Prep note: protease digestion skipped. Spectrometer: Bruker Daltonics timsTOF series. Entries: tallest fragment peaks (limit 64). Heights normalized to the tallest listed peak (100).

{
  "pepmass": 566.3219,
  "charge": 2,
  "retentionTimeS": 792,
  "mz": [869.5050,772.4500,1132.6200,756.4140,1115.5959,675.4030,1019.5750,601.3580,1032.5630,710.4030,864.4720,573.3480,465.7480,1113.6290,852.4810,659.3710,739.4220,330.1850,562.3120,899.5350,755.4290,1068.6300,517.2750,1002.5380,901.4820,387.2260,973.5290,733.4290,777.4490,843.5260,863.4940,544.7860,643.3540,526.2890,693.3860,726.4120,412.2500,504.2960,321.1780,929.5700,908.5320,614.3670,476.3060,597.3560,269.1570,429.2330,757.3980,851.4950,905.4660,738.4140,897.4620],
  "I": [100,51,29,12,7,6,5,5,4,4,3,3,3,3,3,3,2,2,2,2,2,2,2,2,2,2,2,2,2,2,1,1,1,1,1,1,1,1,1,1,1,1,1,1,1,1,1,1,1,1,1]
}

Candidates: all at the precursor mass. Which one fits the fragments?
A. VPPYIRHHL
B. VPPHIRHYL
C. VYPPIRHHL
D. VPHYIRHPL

Pick C, VYPPIRHHL. How many b and y ions does each candidate match? 6 for A, 1 for B, 8 for C and 1 for D.

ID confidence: very strong
Fragment ions:
269.16 → y2
504.30 → internal PIRH
562.31 → y4
601.36 → internal PPIRH
675.40 → y5
726.41 → b6
738.41 → internal PPIRHH
755.43 → y6-NH3
772.45 → y6
852.48 → y7-NH3
863.49 → b7
869.51 → y7
1032.56 → y8